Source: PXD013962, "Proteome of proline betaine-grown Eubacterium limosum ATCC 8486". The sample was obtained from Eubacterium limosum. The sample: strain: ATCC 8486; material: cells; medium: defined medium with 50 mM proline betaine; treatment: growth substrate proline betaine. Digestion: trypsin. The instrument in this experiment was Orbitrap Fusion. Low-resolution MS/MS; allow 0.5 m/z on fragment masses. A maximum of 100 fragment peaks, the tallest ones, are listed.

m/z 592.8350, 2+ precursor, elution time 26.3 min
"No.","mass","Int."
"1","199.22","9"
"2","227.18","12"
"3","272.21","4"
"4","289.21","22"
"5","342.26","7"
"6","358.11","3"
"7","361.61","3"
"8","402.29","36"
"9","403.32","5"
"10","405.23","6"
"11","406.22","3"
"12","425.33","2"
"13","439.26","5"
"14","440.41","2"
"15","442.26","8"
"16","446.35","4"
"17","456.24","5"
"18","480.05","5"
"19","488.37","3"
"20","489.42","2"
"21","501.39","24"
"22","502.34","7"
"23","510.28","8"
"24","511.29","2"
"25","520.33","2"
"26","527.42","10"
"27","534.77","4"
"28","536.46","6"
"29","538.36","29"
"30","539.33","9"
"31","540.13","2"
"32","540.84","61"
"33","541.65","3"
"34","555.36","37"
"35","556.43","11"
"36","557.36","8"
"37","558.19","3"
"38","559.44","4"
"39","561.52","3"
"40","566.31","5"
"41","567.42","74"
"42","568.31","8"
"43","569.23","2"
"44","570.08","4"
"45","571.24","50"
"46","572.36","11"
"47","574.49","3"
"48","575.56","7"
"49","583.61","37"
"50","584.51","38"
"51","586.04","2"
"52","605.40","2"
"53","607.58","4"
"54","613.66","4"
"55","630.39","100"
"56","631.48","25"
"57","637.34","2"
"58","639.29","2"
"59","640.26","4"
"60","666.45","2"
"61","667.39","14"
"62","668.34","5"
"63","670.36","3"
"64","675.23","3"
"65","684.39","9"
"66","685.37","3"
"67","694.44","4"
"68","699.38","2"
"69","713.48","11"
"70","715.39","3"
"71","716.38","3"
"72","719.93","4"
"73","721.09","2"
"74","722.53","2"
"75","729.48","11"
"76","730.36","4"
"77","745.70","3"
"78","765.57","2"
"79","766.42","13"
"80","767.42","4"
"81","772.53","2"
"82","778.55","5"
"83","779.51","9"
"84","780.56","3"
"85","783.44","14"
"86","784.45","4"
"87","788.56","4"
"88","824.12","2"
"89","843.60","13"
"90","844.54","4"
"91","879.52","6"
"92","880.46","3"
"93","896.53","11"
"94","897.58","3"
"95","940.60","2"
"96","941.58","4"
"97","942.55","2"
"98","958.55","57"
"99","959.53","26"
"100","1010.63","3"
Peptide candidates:
1) LLDNVEVINR [99%]
PTMs: none
Calculated mass: 1183.6561 Da
Cleavages seen: 8 of 9
Taxon: Eubacterium limosum
Precursor neutral mass: 1183.655 Da
Order taken from the database: none
Annotation:
199.22 → a2
227.18 → b2
272.21 → y2-NH3
289.21 → y2
342.26 → b3
402.29 → y3
403.32 → y3 M+1
439.26 → b4-NH3
456.24 → b4
501.39 → y4
502.34 → y4 M+1
527.42 → y9-H2O++ or a5
538.36 → b5-NH3
539.33 → b5-NH3 M+1
555.36 → b5
556.43 → b5 M+1
583.61 → parent-H2O++
630.39 → y5
631.48 → y5 M+1
666.45 → b6-H2O
667.39 → b6-NH3
668.34 → b6-NH3 M+1
684.39 → b6
685.37 → b6 M+1
729.48 → y6
730.36 → y6 M+1
766.42 → b7-NH3
767.42 → b7-NH3 M+1
783.44 → b7
784.45 → b7 M+1
843.60 → y7
844.54 → y7 M+1
879.52 → b8-NH3
880.46 → b8-NH3 M+1
896.53 → b8
897.58 → b8 M+1
940.60 → y8-H2O
958.55 → y8
959.53 → y8 M+1
1010.63 → b9